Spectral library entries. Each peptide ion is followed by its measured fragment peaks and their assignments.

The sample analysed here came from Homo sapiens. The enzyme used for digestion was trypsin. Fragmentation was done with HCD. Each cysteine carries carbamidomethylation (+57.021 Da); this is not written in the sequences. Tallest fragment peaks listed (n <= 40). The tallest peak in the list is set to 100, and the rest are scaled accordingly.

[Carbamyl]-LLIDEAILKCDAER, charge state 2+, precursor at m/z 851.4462
```
(129.102, 29%) [a1]
(136.076, 6%)
(157.097, 40%) [b1]
(175.119, 15%) [y1]
(199.180, 17%) [int LI-CO]
(227.175, 16%) [int LI]
(229.118, 8%) [int ID]
(242.186, 8%) [a2]
(245.076, 6%) [int DE]
(270.181, 70%) [b2]
(316.113, 11%) [int DEA]
(342.202, 11%) [int LID]
(375.198, 26%) [y3]
(383.264, 18%) [b3]
(429.197, 15%) [int IDEA]
(455.284, 6%)
(471.243, 7%) [int LIDE]
(490.224, 7%) [y4]
(498.291, 10%) [b4]
(538.280, 7%) [y9²⁺]
(542.281, 11%)
(602.802, 7%) [y10²⁺]
(627.332, 11%) [b5]
(650.255, 27%) [y5]
(655.365, 7%)
(660.315, 13%) [y11²⁺]
(698.370, 6%) [b6]
(716.857, 12%) [y12²⁺]
(773.400, 13%) [y13²⁺]
(778.350, 39%) [y6]
(829.940, 15%)
(842.932, 10%) [p-NH3²⁺]
(891.433, 66%) [y7]
(1004.517, 43%) [y8]
(1075.554, 38%) [y9]
(1204.597, 29%) [y10]
(1302.596, 6%) [y11-NH3]
(1319.623, 100%) [y11]
(1432.708, 46%) [y12]
(1545.796, 5%) [y13]
```
Reliability: 0.99

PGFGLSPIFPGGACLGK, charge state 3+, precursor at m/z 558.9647
```
(120.081, 100%) [F immonium]
(127.087, 5%) [a2]
(129.103, 17%) [y1-H2O]
(130.086, 6%) [y1-NH3]
(136.076, 11%)
(147.113, 9%) [y1]
(155.081, 8%) [b2]
(175.119, 10%)
(183.149, 8%) [int PI-CO]
(201.123, 13%) [int LS]
(204.134, 6%) [y2]
(211.144, 6%) [int PI]
(229.118, 6%)
(242.150, 6%)
(284.184, 7%)
(319.669, 6%)
(380.195, 54%) [y8²⁺]
(411.165, 10%)
(430.191, 9%)
(443.169, 7%) [int PGGAC]
(444.265, 7%)
(472.255, 9%) [b5]
(477.250, 6%) [y4]
(489.612, 8%)
(531.295, 7%)
(536.971, 43%)
(541.277, 20%) [b6-H2O]
(567.362, 25%)
(605.307, 8%) [y6]
(656.337, 10%) [b7]
(662.329, 34%) [y7]
(667.394, 9%)
(696.372, 9%)
(723.936, 8%)
(741.437, 9%)
(751.425, 6%)
(759.382, 73%) [y8]
(769.427, 23%) [b8]
(774.439, 8%)
(906.449, 11%) [y9]
```
Reliability: 0.99